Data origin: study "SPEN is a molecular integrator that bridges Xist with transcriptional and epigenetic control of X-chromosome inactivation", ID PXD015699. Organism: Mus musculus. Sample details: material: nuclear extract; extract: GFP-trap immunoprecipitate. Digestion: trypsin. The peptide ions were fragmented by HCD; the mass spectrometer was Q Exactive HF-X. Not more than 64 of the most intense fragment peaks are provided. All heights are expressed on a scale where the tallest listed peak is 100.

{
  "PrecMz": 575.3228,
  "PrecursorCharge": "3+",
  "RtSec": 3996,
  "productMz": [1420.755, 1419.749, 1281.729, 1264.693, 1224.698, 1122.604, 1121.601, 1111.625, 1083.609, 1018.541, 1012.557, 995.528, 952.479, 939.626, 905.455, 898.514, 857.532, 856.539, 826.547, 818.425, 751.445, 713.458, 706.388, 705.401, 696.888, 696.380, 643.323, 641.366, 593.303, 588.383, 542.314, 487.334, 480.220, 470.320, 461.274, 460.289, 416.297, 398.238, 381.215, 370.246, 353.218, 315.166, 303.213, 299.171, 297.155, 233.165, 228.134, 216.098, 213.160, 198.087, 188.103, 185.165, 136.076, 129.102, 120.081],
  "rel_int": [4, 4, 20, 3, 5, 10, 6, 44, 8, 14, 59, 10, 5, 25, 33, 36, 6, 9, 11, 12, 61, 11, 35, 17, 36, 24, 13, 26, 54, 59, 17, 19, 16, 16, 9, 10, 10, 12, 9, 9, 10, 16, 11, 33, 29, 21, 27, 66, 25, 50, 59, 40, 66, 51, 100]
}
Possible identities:
1. NTVQGIVNFYTALRK	0.99
Modifications: none; Calculated monoisotopic mass: 1722.9417 Da; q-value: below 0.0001; Species: Mus musculus; Order taken from the database: N1-T2, R14-K15
Explained peaks: 120.081: imm. F, 129.102: y1-H2O, 136.076: imm. Y, 185.165: internal-IV-CO, 188.103: a2, 198.087: b2-H2O, 213.160: internal-IV, 216.098: b2, 228.134: internal-VQ, 297.155: b3-H2O, 299.171: internal-QGI, 303.213: y2, 315.166: b3, 398.238: internal-VQGI, 416.297: y3, 487.334: y4, 588.383: y5, 641.366: y11++, 696.888: y12-NH3++, 705.401: y12++, 751.445: y6, 898.514: y7, 995.528: y8-NH3, 1012.557: y8, 1111.625: y9, 1224.698: y10, 1264.693: y11-NH3, 1281.729: y11